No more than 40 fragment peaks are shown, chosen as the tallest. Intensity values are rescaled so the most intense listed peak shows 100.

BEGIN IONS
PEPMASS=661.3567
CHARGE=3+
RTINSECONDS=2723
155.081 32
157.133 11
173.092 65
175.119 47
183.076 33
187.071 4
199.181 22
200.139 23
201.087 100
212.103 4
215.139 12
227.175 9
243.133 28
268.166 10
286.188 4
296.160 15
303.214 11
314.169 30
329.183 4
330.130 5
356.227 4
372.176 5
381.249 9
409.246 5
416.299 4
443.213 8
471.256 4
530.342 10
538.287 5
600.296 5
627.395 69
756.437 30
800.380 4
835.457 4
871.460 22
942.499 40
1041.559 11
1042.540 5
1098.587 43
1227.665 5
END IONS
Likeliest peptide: EALLEEAKGVADEPNIKR, probability 0.99
Error: +0.1 ppm
Intensity explained: 89%
Backbone bonds with an ion: 12 of 17
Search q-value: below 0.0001
Observed mass: 1981.048 Da
Residues whose order the peaks leave open: E1-A2, L4-K8
Interpreted peaks:
175.119 y1
303.214 y2
416.299 y3
530.342 y4
627.395 y5
756.437 y6
871.460 y7
942.499 y8
1041.559 y9
1098.587 y10
201.087 b2
314.169 b3
471.256 b9(2+)
286.188 y2-NH3
200.139 y3-NH3(2+)
183.076 b2-H2O
296.160 b3-H2O
409.246 b4-H2O
538.287 b5-H2O
173.092 a2
187.071 AD internal
199.181 LL-CO internal
212.103 PN internal
215.139 LE-CO internal
227.175 LL internal
243.133 LE internal
329.183 EAK internal
330.130 EEA internal
356.227 NIK internal
372.176 LEE internal
443.213 LEEA internal

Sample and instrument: Organism(s): Microbacterium sp. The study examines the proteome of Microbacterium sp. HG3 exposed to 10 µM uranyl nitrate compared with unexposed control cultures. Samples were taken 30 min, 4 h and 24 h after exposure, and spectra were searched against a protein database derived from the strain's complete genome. Recorded for this sample: strain: HG3. The digestion used trypsin. Instrument: Q Exactive HF.